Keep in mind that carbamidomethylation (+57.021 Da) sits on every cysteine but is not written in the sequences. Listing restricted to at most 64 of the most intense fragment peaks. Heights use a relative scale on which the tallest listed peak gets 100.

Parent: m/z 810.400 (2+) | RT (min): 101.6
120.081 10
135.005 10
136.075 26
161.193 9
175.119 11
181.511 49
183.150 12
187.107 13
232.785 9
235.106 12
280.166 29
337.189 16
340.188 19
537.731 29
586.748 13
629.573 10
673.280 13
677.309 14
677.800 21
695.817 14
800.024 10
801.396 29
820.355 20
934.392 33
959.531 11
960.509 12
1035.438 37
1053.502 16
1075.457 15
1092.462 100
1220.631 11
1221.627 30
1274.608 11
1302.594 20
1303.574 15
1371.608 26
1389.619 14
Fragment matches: 120.081 -> F immonium, 187.107 -> internal SV, 537.731 -> b9-H2O^2+, 586.748 -> b10-NH3^2+, 673.280 -> b5, 801.396 -> precursor-H2O^2+, 820.355 -> b6, 934.392 -> b7, 1035.438 -> b8, 1092.462 -> b9, 1274.608 -> a11, 1302.594 -> b11, 1371.608 -> b12-H2O, 1389.619 -> b12
Best candidate: REEEEFNTGPLSVL (prob. 99%)
Theoretical neutral mass: 1618.7839 Da
Share of listed intensity explained: 49%
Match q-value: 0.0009
Source protein: Small nuclear ribonucleoprotein Sm D2 (SNRPD2, P62316)
Location: 19-32
Protein's organism: Homo sapiens
Neutral mass: 1618.785 Da
Order taken from the database: R1-E5, P10-L11, V13-L14

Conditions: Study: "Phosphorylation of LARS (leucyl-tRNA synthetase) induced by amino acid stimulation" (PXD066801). The analysed material came from Homo sapiens. Proteins were proteolysed with trypsin. MS instrument: Orbitrap Eclipse.